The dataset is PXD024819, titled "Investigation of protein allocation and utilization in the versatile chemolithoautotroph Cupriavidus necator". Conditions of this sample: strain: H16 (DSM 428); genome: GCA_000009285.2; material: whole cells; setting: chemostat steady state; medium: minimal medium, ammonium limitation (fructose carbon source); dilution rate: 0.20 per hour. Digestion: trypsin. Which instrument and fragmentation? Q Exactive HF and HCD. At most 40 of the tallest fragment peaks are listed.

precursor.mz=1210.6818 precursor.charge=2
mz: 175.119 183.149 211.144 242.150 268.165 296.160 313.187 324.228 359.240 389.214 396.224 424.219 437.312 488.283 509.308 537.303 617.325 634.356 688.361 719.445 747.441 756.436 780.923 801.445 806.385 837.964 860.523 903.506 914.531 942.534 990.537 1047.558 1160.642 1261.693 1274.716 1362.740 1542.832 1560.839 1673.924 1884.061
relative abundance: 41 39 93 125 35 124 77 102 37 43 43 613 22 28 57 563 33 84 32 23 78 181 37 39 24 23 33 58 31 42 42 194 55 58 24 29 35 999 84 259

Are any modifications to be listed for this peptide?
Modified: yes (cyclisation to pyroglutamate on the N-terminus).

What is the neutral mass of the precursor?
2419.349 Da, the result of (m/z minus 1.00728) times 2.

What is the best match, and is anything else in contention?
[Gln->pyro-Glu]-QALQLPLLPTTTIGSFPQTAAIR
Posterior probability: 99%
Alternative assignments: none close

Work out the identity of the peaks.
[(1560.839, "y(15)"), (424.219, "b(4)"), (537.303, "b(5)"), (1884.061, "y(18)"), (1047.558, "y(10)"), (756.436, "y(7)"), (242.150, "int LQ"), (296.160, "b(3)"), (324.228, "int LPL"), (211.144, "int LP"), (1673.924, "y(16)"), (634.356, "b(6)"), (747.441, "b(7)"), (313.187, "int ALQ"), (1261.693, "y(12)"), (903.506, "y(8)"), (509.308, "a(5)"), (1160.642, "y(11)"), (396.224, "a(4)"), (990.537, "y(9)"), (942.534, "y(18)++"), (175.119, "y(1)"), (183.149, "int LP-CO"), (780.923, "y(15)++"), (359.240, "y(3)"), (1542.832, "y(15)-H2O"), (268.165, "a(3)"), (860.523, "b(8)"), (617.325, "b(6)-NH3"), (1362.740, "y(13)"), (719.445, "a(7)"), (437.312, "int LPLL")]

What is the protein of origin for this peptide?
5-methyltetrahydropteroyltriglutamate--homocysteine methyltransferase (metE, Q0K0V6), residues 420 to 442.